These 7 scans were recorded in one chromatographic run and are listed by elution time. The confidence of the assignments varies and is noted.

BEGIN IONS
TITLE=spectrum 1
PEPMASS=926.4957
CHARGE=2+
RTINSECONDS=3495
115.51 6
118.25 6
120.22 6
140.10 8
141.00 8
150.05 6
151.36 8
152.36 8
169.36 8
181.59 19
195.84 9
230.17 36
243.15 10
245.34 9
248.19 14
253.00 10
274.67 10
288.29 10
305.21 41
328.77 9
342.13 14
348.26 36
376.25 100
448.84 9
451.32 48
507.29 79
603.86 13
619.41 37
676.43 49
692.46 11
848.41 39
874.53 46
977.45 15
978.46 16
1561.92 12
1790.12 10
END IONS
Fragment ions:
* 451.32 = y1
* 619.41 = y3
* 676.43 = y4
* 874.53 = y6
* 376.25 = b1
* 507.29 = b2
* 848.41 = b5
* 977.45 = b6
* 348.26 = a1
* 342.13 = int PED
* 305.21 = intact tag
* 978.46 = b6 iso1
Sequence: (tmtpro)-AMPEDEPTGPAK(tmtpro) with an M+1 precursor (very high, 99%)
Monoisotopic mass: 1849.9741 Da
Share of listed intensity explained: 67%
Protein match: Probable ATP-dependent RNA helicase DDX27 (Ddx27, Q921N6)
Measured neutral mass: 1850.977 Da (M+1 peak)

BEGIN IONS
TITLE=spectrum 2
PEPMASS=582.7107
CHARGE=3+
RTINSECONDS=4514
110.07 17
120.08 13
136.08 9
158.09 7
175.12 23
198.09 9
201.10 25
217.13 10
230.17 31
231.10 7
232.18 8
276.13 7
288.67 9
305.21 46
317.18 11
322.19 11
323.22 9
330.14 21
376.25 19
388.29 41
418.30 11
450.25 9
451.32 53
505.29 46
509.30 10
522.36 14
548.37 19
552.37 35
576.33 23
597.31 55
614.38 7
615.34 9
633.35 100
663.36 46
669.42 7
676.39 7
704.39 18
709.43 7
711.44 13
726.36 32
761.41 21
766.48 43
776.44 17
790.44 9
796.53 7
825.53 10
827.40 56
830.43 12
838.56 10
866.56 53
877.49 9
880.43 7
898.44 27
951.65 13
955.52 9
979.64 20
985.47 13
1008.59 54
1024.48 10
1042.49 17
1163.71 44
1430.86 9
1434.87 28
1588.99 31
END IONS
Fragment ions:
* 451.32 = y1
* 522.36 = y2
* 669.42 = y3
* 766.48 = y4
* 866.56 = b2
* 979.64 = b3
* 838.56 = a2
* 951.65 = a3
* 120.08 = immonium F
* 305.21 = intact tag
Sequence: (tmtpro)-K(tmtpro)EIPFAK(tmtpro) with an M+1 precursor (very high, 99%)
Monoisotopic mass: 1744.1069 Da
Share of listed intensity explained: 20%
Protein match: DNA replication licensing factor MCM6 (Mcm6, P97311)
Measured neutral mass: 1745.110 Da (M+1 peak)

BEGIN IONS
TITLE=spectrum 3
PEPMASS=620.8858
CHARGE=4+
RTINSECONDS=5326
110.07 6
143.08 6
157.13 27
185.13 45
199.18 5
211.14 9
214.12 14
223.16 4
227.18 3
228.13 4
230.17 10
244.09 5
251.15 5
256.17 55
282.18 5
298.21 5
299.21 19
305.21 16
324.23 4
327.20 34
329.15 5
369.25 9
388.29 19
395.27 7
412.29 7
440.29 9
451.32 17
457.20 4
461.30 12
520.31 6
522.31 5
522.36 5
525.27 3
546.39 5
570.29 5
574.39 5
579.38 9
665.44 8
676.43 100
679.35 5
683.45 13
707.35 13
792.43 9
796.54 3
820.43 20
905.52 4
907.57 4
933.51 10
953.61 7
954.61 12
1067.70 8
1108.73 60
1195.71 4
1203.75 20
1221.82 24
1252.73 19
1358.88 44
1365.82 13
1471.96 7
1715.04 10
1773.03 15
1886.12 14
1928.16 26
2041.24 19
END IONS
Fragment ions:
* 451.32 = y1
* 522.36 = y2
* 579.38 = y3
* 676.43 = y4
* 1108.73 = y5
* 1221.82 = y6
* 1358.88 = y7
* 1471.96 = y8
* 1715.04 = y10
* 907.57 = y11^2+
* 1928.16 = y13
* 2041.24 = y14
* 185.13 = b2
* 256.17 = b3
* 327.20 = b4
* 440.29 = b5
* 157.13 = a2
* 299.21 = a4
* 412.29 = a5
* 143.08 = int AA
* 199.18 = int IL-28
* 214.12 = int AAA
* 223.16 = int IH-28
* 227.18 = int IL
* 228.13 = int LGG
* 244.09 = int DQ
* 251.15 = int IH
* 298.21 = int AIL
* 329.15 = int GGVD
* 369.25 = int AAIL
* 546.39 = int IK(tmtpro)
* 683.45 = int HIK(tmtpro)
* 796.54 = int IHIK(tmtpro)
* 110.07 = immonium H
* 305.21 = intact tag
Sequence: LAAAILGGVDQIHIK(tmtpro)PGAK(tmtpro) (very high, 99%)
Monoisotopic mass: 2479.5136 Da
Share of listed intensity explained: 69%
Protein match: rRNA 2'-O-methyltransferase fibrillarin (Fbl, P35550)
Measured neutral mass: 2479.514 Da

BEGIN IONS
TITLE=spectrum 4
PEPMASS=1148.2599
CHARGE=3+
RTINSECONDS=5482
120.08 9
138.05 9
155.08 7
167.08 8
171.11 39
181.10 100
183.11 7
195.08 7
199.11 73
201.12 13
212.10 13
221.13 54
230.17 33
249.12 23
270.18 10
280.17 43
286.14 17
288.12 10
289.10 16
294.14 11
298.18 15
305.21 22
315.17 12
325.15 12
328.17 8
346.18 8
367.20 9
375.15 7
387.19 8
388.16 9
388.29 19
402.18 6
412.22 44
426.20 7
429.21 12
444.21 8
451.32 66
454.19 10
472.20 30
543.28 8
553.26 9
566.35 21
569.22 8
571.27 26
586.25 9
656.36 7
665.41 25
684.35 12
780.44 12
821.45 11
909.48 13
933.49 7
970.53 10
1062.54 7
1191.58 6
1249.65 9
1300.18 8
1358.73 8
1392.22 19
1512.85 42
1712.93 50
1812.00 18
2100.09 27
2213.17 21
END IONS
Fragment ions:
* 451.32 = y1
* 566.35 = y2
* 665.41 = y3
* 780.44 = y4
* 909.48 = y5
* 1512.85 = y8
* 821.45 = y9^2+
* 1712.93 = y10
* 1812.00 = y11
* 970.53 = y12^2+
* 2100.09 = y13
* 2213.17 = y14
* 1249.65 = y17^2+
* 1300.18 = y18^2+
* 1392.22 = y20^2+
* 249.12 = b2
* 346.18 = b3
* 328.17 = b3-18
* 429.21 = b4-18
* 221.13 = a2
* 280.17 = int PTV-18
* 286.14 = int PST
* 288.12 = int TGE
* 298.18 = int PTV
* 315.17 = int TVN
* 375.15 = int STGE
* 387.19 = int TGEV
* 388.16 = int C(cam)QV
* 402.18 = int IC(cam)Q
* 412.22 = int PTVN
* 472.20 = int PSTGE
* 571.27 = int PSTGEV
* 120.08 = immonium F
* 305.21 = intact tag
Sequence: TFPTVNPSTGEVIC(cam)QVAEGNK(tmtpro)EDVDK(tmtpro) (very high, 99%)
Monoisotopic mass: 3441.7583 Da
Share of listed intensity explained: 59%
Protein match: Aldehyde dehydrogenase, mitochondrial (Aldh2, P47738)
Measured neutral mass: 3441.758 Da

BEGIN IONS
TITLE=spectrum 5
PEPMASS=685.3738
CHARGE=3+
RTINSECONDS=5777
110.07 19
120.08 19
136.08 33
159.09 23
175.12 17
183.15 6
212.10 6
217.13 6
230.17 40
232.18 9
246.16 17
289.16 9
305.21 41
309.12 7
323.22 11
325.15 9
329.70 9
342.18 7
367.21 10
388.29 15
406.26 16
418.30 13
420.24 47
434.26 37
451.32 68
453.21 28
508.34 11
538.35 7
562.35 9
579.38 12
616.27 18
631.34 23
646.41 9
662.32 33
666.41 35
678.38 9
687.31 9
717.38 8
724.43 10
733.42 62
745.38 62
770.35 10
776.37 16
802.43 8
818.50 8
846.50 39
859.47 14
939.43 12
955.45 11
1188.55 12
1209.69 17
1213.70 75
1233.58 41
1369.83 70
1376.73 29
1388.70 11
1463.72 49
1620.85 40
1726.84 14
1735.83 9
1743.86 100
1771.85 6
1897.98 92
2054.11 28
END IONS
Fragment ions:
* 451.32 = y1
* 579.38 = y2
* 666.41 = y3
* 1376.73 = y9
* 1620.85 = y11
* 434.26 = b1
* 678.38 = b3
* 1388.70 = b9
* 562.35 = y2-17
* 631.34 = y8-18^2+
* 802.43 = y11-17^2+
* 406.26 = a1
* 2054.11 = p
* 120.08 = immonium F
* 136.08 = immonium Y
* 305.21 = intact tag
Sequence: (tmtpro)-EPFPTIYVDSQK(tmtpro), carrying a sodium ion in place of a proton (+21.982 Da) at an undetermined site (low, 40%)
Measured neutral mass: 2053.100 Da

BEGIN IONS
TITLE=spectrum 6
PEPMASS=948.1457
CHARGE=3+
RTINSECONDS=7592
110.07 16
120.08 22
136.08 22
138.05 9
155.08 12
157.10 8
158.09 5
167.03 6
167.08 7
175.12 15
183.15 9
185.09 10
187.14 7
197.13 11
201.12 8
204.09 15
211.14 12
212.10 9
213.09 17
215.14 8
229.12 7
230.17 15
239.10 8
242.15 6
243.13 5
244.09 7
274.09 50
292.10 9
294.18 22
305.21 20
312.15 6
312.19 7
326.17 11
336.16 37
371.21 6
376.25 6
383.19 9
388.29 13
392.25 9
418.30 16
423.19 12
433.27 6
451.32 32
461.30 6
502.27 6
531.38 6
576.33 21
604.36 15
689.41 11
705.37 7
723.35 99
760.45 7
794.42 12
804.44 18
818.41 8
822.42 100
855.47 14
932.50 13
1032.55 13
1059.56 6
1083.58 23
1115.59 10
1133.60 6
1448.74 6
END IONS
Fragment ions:
* 239.10 = y2
* 336.16 = y3
* 423.19 = y4
* 392.25 = b1
* 723.35 = b4
* 822.42 = b5
* 1032.55 = b7
* 1133.60 = b8
* 1448.74 = b11
* 1115.59 = b8-18
* 794.42 = a5
* 294.18 = int PLT-18
* 312.15 = int DVP
* 312.19 = int PLT
* 326.17 = int PDL
* 383.19 = int PDLG
* 120.08 = immonium F
* 136.08 = immonium Y
* 305.21 = intact tag
Sequence: (tmtpro)-SSEDVPLTISDPDLGFLETVSPGY (high, 90%)
Monoisotopic mass: 2841.4132 Da
Share of listed intensity explained: 45%
Protein match: Lysosomal acid glucosylceramidase (Gba1, P17439)
Measured neutral mass: 2841.415 Da
Cleavage: one end was not made by the enzyme

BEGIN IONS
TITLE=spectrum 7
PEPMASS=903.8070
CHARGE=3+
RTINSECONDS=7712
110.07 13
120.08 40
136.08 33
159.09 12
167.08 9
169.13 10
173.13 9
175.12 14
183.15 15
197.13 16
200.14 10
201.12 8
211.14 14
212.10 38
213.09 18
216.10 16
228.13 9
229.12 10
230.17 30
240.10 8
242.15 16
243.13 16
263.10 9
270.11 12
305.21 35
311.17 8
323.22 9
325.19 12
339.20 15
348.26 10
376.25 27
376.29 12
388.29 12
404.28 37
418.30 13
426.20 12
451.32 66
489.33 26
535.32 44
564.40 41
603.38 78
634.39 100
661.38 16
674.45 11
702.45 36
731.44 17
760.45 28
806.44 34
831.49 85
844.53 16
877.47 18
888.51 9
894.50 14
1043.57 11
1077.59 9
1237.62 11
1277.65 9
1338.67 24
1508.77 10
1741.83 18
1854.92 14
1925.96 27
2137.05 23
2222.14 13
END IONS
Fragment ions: -
Sequence: unknown
Measured neutral mass: 2708.399 Da

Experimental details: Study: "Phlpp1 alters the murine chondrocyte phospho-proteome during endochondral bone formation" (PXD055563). Organism of origin: Mus musculus. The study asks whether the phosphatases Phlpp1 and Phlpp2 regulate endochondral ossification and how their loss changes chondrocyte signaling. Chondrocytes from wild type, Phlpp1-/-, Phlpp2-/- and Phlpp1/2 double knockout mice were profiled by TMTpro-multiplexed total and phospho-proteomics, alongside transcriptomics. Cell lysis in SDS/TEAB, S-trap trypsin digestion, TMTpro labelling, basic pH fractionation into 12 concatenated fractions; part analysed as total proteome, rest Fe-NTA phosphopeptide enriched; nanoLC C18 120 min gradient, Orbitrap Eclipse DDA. Conditions of this sample: material: chondrocytes; extract: total protein (unenriched); fraction: 06. Digestion was done with trypsin.